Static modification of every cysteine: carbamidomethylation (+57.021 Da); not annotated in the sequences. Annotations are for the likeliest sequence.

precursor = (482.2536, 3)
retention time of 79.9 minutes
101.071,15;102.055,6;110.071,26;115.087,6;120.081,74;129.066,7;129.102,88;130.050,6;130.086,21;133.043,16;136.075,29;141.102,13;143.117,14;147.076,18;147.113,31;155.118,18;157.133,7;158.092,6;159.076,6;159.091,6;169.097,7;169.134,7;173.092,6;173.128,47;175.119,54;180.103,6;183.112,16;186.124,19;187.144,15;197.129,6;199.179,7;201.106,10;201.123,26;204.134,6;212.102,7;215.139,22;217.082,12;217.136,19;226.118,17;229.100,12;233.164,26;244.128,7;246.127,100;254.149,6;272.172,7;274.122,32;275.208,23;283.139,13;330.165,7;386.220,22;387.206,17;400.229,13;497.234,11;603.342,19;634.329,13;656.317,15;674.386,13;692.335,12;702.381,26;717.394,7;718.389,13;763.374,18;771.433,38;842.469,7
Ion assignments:
y1 +K 147.113
y2 +K 275.208
y5 +NVD 603.342
y6 +A 674.386
y7 +P 771.433
y7++ 386.220
y8 +A 842.469
b2 +CL 274.122
b3 +L 387.206
y1-H2O 129.102
y1-NH3 130.086
b6-H2O 656.317
a1 133.043
a2 246.127
internal PAN 283.139
internal LTD 330.165
internal PANVD 497.234
Possible sequences:
* CLLTDAPANVDKK	high
Elemental formula: C61H105N17O21S; Calculated monoisotopic mass: 1443.7392 Da; Matched intensity: 39%; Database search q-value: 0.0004; Observed mass: 1443.739 Da; Order taken from the database: C1-L2, T4-D5, N9-D11

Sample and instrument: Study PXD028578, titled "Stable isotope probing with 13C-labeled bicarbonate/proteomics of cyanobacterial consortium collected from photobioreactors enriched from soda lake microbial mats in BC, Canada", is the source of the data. The sample is from Phormidium sp. OSCR. Sample conditions: material: cell pellet; treatment: 13C-bicarbonate (2% 13C); setting: stirred photobioreactor, 16:8 h light:dark. The digesting enzyme was trypsin. Precursors were fragmented using HCD; instrument: Q Exactive.